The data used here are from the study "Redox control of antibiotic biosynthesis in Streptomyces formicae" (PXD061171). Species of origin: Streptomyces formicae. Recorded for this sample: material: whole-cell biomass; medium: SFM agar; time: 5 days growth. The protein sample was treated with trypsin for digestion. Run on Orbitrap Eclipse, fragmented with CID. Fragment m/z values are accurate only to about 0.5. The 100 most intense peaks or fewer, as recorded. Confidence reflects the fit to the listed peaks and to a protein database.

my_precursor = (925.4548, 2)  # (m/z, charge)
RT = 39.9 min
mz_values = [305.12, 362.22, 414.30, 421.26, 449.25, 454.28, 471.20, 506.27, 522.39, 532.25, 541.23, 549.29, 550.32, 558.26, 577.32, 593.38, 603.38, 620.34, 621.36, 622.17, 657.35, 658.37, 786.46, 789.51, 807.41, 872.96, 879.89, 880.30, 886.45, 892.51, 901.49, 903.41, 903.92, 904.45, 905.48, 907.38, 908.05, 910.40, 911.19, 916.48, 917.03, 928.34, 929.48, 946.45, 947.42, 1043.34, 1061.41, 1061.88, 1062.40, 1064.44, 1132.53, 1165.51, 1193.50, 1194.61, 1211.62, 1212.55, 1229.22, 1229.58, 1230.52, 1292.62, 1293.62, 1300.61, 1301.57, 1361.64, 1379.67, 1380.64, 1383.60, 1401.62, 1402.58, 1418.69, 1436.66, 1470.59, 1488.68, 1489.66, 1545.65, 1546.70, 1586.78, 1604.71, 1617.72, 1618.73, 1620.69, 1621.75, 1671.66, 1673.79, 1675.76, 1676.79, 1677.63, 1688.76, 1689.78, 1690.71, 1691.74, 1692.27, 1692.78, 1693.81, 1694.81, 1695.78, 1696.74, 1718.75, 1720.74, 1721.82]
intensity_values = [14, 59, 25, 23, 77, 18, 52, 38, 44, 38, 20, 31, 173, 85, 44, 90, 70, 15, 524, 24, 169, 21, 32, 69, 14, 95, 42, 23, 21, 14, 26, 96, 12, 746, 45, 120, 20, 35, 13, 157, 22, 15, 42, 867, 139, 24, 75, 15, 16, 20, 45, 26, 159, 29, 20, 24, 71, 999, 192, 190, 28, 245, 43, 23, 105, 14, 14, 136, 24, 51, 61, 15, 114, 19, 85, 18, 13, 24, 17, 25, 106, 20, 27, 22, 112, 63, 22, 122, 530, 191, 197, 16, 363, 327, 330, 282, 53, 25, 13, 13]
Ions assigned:
y4 414.30
y5 471.20
y6 558.26
y7 657.35
y8 786.46
y9 946.45
y10 1061.41
y11 1132.53
y12 1229.58
y13 1300.61
y14 1401.62
y15 1488.68
b1 362.22
b2 449.25
b3 550.32
b4 621.36
b6 789.51
b7 904.45
b8 1064.44
b9 1193.50
b10 1292.62
b11 1379.67
b12 1436.66
b14 1604.71
b15 1675.76
y9-NH3 929.48
y12-NH3 1212.55
y14-H2O 1383.60
b3-H2O 532.25
b4-H2O 603.38
b7-H2O 886.45
b11-H2O 1361.64
b12-H2O 1418.69
b14-H2O 1586.78
a2 421.26
a4 593.38
a9 1165.51
precursor-H2O^2+ 916.48
b4 isotope 622.17
y7 isotope 658.37
b7 isotope 905.48
y9 isotope 947.42
b9 isotope 1194.61
y12 isotope 1230.52
b10 isotope 1293.62
y13 isotope 1301.57
b11 isotope 1380.64
y14 isotope 1402.58
y15 isotope 1489.66
b15 isotope 1676.79
Assignment: [TMTpro]-GSTAPADC[Carbamidomethyl]EVSGPAAR
Reliability: 99%
Mods: a TMTpro tag on the N-terminus and carbamidomethylation on C8; Matched intensity: 63%; Bond coverage: 14 of 15; Organism: Streptomyces formicae